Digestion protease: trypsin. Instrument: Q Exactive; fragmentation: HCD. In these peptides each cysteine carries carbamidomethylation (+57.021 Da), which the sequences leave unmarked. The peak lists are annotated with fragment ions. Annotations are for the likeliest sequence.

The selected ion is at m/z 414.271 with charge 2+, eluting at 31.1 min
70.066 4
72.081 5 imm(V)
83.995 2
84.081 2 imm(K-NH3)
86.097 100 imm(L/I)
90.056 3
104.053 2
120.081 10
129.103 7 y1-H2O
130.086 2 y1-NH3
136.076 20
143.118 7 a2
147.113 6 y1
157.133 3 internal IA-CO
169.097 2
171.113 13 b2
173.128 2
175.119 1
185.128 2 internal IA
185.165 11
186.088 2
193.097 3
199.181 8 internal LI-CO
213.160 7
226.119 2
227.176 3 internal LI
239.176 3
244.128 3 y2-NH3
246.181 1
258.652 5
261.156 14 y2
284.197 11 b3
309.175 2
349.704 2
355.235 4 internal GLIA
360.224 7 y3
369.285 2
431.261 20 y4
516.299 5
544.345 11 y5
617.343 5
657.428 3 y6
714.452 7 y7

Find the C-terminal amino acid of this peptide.
Lysine, symbol K.

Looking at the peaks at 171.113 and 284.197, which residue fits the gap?
Difference 113.084, in line with leucine or isoleucine (L/I) (residue mass 113.084).

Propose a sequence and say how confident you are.
LGLIAVNK
Probability correct: 0.99
Close rivals: n/a